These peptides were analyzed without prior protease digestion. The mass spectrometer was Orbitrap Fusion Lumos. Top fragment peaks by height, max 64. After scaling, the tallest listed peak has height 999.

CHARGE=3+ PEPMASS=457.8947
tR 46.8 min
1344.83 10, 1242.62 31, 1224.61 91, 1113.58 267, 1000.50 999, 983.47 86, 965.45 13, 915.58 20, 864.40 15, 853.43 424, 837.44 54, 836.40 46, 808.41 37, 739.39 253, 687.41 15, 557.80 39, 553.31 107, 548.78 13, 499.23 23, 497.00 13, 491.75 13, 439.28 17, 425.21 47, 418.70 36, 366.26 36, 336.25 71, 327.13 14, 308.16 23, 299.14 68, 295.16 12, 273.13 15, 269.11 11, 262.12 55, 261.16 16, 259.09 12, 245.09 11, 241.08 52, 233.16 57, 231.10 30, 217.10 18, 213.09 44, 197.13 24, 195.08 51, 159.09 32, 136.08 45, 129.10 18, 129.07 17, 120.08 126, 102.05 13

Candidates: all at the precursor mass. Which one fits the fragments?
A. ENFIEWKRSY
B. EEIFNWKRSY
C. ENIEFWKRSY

Selected: B, EEIFNWKRSY.

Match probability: 0.99
What each peak is: 1000.50 (y7) | 853.43 (y6) | 1113.58 (y8) | 739.39 (y5) | 120.08 (Imm-F) | 553.31 (y4) | 1224.61 (y9-H2O) | 983.47 (y7-NH3) | 233.16 (internal IF-CO) | 262.12 (internal FN) | 241.08 (b2-H2O) | 425.21 (y3) | 836.40 (y6-NH3) | 136.08 (Imm-Y) | 418.70 (y6-NH3++) | 159.09 (Imm-W) | 1242.62 (y9) | 231.10 (a2) | 261.16 (internal IF) | 548.78 (y8-NH3++) | 102.05 (a1) | 491.75 (y7-H2O++) | 259.09 (b2) | 269.11 (y2)